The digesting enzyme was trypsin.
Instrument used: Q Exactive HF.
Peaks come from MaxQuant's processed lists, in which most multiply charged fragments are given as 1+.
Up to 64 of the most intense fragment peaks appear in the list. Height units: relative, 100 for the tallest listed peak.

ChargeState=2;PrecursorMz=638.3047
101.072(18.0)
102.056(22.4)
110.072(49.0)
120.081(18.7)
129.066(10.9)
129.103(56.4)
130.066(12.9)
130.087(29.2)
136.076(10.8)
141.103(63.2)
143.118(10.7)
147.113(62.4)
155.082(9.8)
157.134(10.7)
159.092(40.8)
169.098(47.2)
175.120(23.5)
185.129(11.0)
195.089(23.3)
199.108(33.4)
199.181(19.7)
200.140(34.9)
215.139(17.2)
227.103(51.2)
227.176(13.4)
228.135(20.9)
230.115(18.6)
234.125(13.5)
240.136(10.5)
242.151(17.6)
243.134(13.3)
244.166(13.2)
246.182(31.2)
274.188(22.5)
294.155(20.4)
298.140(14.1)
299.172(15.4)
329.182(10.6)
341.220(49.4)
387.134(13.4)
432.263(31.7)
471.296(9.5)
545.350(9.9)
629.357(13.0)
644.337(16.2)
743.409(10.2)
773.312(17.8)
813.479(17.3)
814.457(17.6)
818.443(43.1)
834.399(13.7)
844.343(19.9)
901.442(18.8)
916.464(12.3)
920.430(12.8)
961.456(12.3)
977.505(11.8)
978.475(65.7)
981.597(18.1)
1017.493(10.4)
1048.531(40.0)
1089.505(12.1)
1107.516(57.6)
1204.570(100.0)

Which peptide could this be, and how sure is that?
{"APEC[+57.0215]GSELWVK": "99%"}

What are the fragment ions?
y(1) 147.11; y(2) 246.18; y(3) 432.26; y(4) 545.35; y(7) 818.44; y(8) 978.48; y(9) 1107.52; y(10) 1204.57; b(2) 169.10; b(3) 298.14; y(1)-H2O 129.10; y(1)-NH3 130.09; y(5)-NH3++ 329.18; y(6)-H2O 743.41; y(8)-NH3 961.46; y(9)-H2O 1089.51; a(2) 141.10; int PE-CO 199.11; int EL-CO 215.14; int PE 227.10; int EL 243.13; int PEC[+57.0215] 387.13; imm(E) 102.06; imm(W) 159.09

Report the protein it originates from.
Threonine synthase (thrC1, A0ABY3YSP5), residues 97 to 107.